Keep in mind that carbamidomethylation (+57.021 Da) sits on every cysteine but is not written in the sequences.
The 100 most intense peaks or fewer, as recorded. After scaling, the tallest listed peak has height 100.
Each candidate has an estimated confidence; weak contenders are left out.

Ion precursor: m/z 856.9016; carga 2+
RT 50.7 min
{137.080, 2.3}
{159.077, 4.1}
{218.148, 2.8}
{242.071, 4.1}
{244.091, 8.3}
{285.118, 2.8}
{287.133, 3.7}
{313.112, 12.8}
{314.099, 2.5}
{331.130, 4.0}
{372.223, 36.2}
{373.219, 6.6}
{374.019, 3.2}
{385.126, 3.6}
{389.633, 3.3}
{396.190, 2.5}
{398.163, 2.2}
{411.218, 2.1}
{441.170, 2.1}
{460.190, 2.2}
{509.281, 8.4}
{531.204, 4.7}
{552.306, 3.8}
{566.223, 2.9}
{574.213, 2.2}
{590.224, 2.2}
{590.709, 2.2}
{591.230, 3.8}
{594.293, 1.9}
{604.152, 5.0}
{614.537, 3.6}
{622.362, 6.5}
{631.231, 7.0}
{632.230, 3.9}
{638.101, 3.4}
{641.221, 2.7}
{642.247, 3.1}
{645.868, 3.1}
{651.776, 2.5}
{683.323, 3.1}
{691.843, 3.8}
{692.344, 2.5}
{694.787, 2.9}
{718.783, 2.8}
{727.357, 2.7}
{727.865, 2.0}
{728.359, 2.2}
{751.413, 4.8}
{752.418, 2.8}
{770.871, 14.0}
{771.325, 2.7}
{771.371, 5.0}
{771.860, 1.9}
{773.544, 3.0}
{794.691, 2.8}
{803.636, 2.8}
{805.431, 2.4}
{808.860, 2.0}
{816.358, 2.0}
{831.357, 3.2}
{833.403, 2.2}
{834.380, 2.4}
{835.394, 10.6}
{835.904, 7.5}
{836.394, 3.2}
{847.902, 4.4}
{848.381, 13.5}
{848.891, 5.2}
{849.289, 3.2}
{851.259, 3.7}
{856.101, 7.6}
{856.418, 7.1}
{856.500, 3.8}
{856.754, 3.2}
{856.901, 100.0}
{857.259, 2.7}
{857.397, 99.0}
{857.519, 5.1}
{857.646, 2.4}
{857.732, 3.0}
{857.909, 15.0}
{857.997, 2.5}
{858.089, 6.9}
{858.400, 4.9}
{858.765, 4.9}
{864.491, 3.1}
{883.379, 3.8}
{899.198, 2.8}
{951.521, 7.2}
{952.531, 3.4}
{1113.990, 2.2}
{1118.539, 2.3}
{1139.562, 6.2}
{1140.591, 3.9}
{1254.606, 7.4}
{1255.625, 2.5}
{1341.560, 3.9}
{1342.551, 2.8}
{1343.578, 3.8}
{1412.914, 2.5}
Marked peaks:
159.077	SA internal
218.148	y2+
244.091	QD internal
287.133	SAQ internal
313.112	b3-H2O+
331.130	b3+
372.223	y4+
441.170	b4-H2O+
509.281	y5+
574.213	b5+
622.362	y6+
631.231	b6+
632.230	b6+ M+1
683.323	y13-NH3++
691.843	y13++
692.344	y13++ M+1
727.357	y14++
727.865	y14++ M+1
751.413	y7+
752.418	y7+ M+1
770.871	y15++
771.371	y15++ M+1
847.902	precursor-H2O++
848.381	precursor-NH3++
849.289	b8+
856.901	precursor++
857.397	precursor++ M+1
864.491	y8+
951.521	y9+
952.531	y9+ M+1
1139.562	y11+
1254.606	y12+
1341.560	b12+
ID: [Carbamyl]-ESAQDGMSIELHPGAK (90%)
Modified residues: carbamylation on the N-terminus; Elemental formula: C70H113N21O27S; Monoisotopic mass: 1711.7835 Da; Mass error: +3.0 ppm; Explained intensity: 62%; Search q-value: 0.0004; Protein's organism: Haloferax mediterranei; Measured neutral mass: 1711.789 Da

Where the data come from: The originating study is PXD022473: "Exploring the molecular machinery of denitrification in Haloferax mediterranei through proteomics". The sample under study is from Haloferax mediterranei ATCC 33500. The sample: strain: R-4 (ATCC 33500); material: membrane fraction (detergent micelles); genotype: wild type; treatment: anaerobic with 50 mM nitrate (denitrifying); time: 6 days anaerobic incubation; medium: 20% salt water with 0.5% yeast extract; extract: Triton X-100 solubilised membrane proteins; method: reversed-phase peptide LC, positive ESI QTOF, Auto MS/MS. Proteins were subjected to digestion with trypsin. Fragmentation was carried out by CID.